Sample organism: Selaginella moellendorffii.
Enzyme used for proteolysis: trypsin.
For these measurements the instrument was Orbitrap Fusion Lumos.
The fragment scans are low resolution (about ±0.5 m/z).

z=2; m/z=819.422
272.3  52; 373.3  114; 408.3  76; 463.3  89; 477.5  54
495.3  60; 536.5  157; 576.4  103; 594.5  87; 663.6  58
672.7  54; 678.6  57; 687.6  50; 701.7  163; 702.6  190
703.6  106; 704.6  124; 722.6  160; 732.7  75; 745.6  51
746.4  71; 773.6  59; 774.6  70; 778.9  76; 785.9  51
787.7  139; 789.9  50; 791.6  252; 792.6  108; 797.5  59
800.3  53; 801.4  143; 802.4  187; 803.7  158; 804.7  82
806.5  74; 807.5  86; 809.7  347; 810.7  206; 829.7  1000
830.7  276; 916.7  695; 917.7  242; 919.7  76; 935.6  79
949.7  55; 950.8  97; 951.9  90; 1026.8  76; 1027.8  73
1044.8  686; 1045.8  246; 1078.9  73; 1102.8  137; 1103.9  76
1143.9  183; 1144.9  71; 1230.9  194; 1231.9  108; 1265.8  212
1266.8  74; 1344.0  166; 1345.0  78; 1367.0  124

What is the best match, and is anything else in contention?
FM[Oxidation]LSVQSPPVYTPR
Confidence: very strong

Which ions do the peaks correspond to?
mz,ion
272.3,y2
373.3,y3
408.3,b3
477.5,b4-H2O
495.3,b4
536.5,y4
576.4,b5-H2O
594.5,b5
663.6,y12-H2O++
672.7,y12++
704.6,b6-H2O
722.6,b6
732.7,y6
791.6,b7-H2O
809.7,b7
829.7,y7
830.7,y7 13C
916.7,y8
917.7,y8 13C
1026.8,y9-H2O
1044.8,y9
1045.8,y9 13C
1102.8,b10
1103.9,b10 13C
1143.9,y10
1144.9,y10 13C
1230.9,y11
1231.9,y11 13C
1265.8,b11
1266.8,b11 13C
1344.0,y12
1345.0,y12 13C
1367.0,b12

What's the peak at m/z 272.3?
That's y2 at m/z 272.3, in other words the last 2 residues (PR), charge 1+.

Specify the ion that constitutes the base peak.
Peak m/z 829.7 -> y7: the last 7 residues (PPVYTPR), charge 1+.

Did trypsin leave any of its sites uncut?
There are none.